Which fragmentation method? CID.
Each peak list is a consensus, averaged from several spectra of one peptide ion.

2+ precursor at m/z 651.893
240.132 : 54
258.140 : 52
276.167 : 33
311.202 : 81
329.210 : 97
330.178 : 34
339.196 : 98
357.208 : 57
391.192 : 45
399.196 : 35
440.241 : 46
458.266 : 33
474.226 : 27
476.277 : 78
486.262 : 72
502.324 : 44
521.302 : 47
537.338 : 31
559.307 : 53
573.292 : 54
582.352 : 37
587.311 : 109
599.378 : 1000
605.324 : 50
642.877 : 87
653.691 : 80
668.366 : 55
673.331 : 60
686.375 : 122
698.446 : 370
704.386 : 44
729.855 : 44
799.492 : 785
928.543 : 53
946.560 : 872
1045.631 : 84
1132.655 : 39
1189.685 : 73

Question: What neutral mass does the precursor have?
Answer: 1301.771 Da = 2 × (m/z − 1.00728).

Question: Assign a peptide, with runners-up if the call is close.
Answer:
- LGSVFTVPIITR [firm, 99%]

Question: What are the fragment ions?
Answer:
y2: 276.167
y4: 502.324
y5: 599.378
y6: 698.446
y7: 799.492
y8: 946.560
y9: 1045.631
y10: 1132.655
y11: 1189.685
b3: 258.140
b4: 357.208
b6: 605.324
b7: 704.386
y5-NH3: 582.352
y8-H2O: 928.543
b3-H2O: 240.132
b4-H2O: 339.196
b5-H2O: 486.262
b6-H2O: 587.311
b7-H2O: 686.375
a4: 329.210
precursor-H2O^2+: 642.877
internal GSVF: 391.192